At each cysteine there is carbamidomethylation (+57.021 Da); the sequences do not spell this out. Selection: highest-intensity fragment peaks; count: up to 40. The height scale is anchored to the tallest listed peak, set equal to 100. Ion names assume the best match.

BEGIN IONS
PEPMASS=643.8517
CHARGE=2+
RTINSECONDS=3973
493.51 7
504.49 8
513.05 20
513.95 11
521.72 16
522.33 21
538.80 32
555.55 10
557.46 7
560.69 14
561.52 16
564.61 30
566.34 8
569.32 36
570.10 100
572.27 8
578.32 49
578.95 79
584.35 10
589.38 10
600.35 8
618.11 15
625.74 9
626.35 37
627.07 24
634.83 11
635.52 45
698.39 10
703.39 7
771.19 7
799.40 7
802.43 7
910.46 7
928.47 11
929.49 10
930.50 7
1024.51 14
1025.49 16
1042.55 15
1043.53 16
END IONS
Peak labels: 589.38 = y5, 703.39 = y6 +N, 802.43 = y7 +V, 1043.53 = y9 +LK, 584.35 = b5, 698.39 = b6 +N, 799.40 = b7 +T, 928.47 = b8 +E, 1042.55 = b9 +N, 578.32 = b10 2+ +L, 572.27 = y5-NH3, 566.34 = b5-H2O, 910.46 = b8-H2O, 1024.51 = b9-H2O, 634.83 = precursor-H2O 2+
Proposed peptide: ENLKVNTENLL
Est. probability: 99%
Calculated monoisotopic mass: 1285.6878 Da
Matched intensity: 24%
Bond coverage: 8 of 10
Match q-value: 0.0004
Protein match: Phenazine biosynthesis-like domain-containing protein (PBLD, P30039)
Position in protein: 175-185
Observed mass: 1285.689 Da
Order not fixed by the main ion series: E1-N2, L3-K4

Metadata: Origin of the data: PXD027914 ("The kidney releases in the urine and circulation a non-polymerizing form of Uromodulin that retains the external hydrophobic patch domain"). The material is from Homo sapiens. The sample: method: Orbitrap Fusion Lumos, chymotrypsin digest, CID. Enzyme used for proteolysis: chymotrypsin. Fragmentation was done with CID. Low-resolution MS/MS; allow 0.5 m/z on fragment masses.